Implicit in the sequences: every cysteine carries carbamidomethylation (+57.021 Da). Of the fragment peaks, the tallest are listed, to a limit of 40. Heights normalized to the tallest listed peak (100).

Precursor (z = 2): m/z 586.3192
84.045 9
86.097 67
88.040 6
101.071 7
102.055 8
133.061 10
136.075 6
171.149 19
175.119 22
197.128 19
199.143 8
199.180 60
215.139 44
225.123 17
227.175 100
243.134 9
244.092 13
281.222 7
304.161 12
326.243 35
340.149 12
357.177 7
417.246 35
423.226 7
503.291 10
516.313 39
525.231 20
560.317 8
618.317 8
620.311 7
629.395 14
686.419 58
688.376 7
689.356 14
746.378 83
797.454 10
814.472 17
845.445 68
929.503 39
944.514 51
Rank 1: ELDQGLVLER [very high, 99%]
Modified residues: none
Elemental formula: C50H86N14O18
Calculated mass: 1170.6245 Da
Error: -0.5 ppm
Matched intensity: 47%
Bond coverage: 8 of 9
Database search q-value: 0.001
Precursor neutral mass: 1170.624 Da
Ion assignments:
m/z 84.045: E-H2O immonium
m/z 86.097: L/I immonium
m/z 88.040: D immonium
m/z 101.071: Q immonium
m/z 102.055: a1
m/z 175.119: y1
m/z 215.139: a2
m/z 225.123: b2-H2O
m/z 243.134: b2
m/z 244.092: internal-DQ
m/z 304.161: y2
m/z 340.149: b3-H2O
m/z 357.177: internal-LDQ
m/z 417.246: y3
m/z 516.313: y4
m/z 525.231: b5-H2O
m/z 629.395: y5
m/z 686.419: y6
m/z 797.454: y7-NH3
m/z 814.472: y7
m/z 929.503: y8
Looks chimeric with: ILVVGADQLSR, 2+, precursor 585.84. Ions: b2 227.175, b3 326.243, y4 503.291, y5 618.317, y6 689.356, y7 746.378, y8 845.445, y9 944.514

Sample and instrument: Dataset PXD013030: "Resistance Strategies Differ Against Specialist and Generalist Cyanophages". Recorded for this sample: organism: Synechococcus; treatment: uninfected. Proteolysis was carried out with trypsin. Fragmentation was carried out by HCD, with Q Exactive as the instrument.